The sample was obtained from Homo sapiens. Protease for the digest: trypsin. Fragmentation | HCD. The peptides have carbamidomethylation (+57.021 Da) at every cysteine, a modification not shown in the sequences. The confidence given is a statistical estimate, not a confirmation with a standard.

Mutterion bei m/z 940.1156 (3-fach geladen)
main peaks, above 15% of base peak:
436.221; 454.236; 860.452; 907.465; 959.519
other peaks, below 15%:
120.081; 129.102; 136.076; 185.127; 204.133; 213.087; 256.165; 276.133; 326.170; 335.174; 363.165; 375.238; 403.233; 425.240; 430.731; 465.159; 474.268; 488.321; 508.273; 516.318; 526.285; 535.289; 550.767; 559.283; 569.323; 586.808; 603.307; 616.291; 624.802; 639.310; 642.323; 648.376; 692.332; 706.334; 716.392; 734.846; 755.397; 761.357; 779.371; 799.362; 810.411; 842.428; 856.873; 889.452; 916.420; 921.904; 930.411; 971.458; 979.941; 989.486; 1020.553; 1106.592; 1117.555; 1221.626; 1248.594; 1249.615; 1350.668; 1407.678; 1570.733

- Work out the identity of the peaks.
  204.133	y2
335.174	y3
436.221	y4
535.289	y5
648.376	y6
860.452	y8
430.731	y8^2
959.519	y9
1106.592	y10
1221.626	y11
1350.668	y12
1407.678	y13
1570.733	y14
569.323	b5
755.397	b6
842.428	b7
989.486	b8
1117.555	b9
559.283	b9^2
1248.594	b10
624.802	b10^2
706.334	b11^2
734.846	b12^2
799.362	b13^2
856.873	b14^2
930.411	b15^2
979.941	b16^2
550.767	b9-NH3^2
616.291	b10-NH3^2
921.904	b15-NH3^2
129.102	a2
213.087	int. PD
276.133	int. FQ
326.170	int. PDI
363.165	int. SFQ
425.240	int. VPDI
465.159	int. YGED
526.285	int. PDIVT
120.081	imm F
136.076	imm Y

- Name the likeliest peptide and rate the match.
  #1 VGKHFWSFQMYGEDFVPDIVTMGK - almost certain

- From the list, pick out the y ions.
  y2, y3, y4, y5, y6, y8, y9, y10, y11, y12, y13 and y14.

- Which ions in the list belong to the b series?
  b5, b6, b7, b8, b9, b10, b11, b12, b13, b14, b15 and b16.

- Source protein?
  Ethanolamine-phosphate phospho-lyase (ETNPPL, Q8TBG4), residues 255 to 278.